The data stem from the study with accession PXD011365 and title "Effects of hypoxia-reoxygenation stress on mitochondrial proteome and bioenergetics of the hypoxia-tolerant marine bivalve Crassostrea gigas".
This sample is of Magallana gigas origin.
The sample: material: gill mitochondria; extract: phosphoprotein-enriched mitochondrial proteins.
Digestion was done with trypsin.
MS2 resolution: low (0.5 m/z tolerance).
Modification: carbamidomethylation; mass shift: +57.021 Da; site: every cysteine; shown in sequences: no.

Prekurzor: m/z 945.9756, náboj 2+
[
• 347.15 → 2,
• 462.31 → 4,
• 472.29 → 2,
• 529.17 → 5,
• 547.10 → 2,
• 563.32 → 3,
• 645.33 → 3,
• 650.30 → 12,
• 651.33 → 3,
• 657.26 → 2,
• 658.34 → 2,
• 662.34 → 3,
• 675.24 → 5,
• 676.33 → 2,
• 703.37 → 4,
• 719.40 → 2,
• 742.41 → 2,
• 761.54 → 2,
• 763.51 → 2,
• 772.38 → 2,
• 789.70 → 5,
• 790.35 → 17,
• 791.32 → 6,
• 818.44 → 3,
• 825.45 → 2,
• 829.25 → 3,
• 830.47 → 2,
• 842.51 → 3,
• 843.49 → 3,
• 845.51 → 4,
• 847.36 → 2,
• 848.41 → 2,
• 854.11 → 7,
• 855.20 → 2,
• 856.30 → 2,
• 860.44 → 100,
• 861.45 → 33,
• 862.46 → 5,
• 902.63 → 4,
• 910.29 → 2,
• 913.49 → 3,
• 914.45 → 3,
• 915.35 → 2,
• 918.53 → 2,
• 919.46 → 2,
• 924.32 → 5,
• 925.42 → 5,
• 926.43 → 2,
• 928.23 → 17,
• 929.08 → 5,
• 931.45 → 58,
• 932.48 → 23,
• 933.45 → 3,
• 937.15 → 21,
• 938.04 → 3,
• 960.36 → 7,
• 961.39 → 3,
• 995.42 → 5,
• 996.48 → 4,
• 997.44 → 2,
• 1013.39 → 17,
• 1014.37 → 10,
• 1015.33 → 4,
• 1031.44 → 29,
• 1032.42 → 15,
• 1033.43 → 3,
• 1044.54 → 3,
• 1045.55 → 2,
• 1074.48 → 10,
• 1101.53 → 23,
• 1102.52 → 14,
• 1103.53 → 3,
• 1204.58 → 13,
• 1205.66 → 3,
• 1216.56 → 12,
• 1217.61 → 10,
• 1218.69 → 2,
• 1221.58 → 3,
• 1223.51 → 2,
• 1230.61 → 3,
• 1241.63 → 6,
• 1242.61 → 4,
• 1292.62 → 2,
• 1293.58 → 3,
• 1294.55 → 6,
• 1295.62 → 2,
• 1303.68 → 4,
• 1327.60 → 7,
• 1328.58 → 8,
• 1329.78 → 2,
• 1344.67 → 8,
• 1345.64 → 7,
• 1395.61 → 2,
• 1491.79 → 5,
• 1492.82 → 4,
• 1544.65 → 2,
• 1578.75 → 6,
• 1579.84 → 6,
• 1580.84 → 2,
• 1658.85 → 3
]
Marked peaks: 347.15 y(3), 462.31 y(4), 563.32 y(5), 650.30 y(6), 860.44 y(8), 931.45 y(9), 1044.54 y(10), 1101.53 y(11), 1216.56 y(12), 1344.67 y(13), 1491.79 y(14), 1578.75 y(15), 675.24 b(6), 790.35 b(7), 847.36 b(8), 960.36 b(9), 1031.44 b(10), 1241.63 b(12), 1328.58 b(13), 1544.65 b(15), 842.51 y(8)-H2O, 913.49 y(9)-H2O, 914.45 y(9)-NH3, 1327.60 y(13)-NH3, 529.17 b(5)-H2O, 657.26 b(6)-H2O, 772.38 b(7)-H2O, 829.25 b(8)-H2O, 1013.39 b(10)-H2O, 1223.51 b(12)-H2O, 937.15 parent-H2O++, 651.33 y(6) isotope, 676.33 b(6) isotope, 791.32 b(7) isotope, 861.45 y(8) isotope, 915.35 y(9)-NH3 isotope, 932.48 y(9) isotope, 961.39 b(9) isotope, 1032.42 b(10) isotope, 1045.55 y(10) isotope, 1102.52 y(11) isotope, 1217.61 y(12) isotope, 1242.61 b(12) isotope, 1329.78 b(13) isotope, 1345.64 y(13) isotope, 1492.82 y(14) isotope, 1579.84 y(15) isotope
Assignment: SPQSFQDGLAPLSTDLSK (confidence 99%)
Chemical formula: C82H131N21O30; Calculated mass: 1889.9371 Da; Error: -0.2 ppm; Explained intensity: 72%; Bonds covered: 12 of 17; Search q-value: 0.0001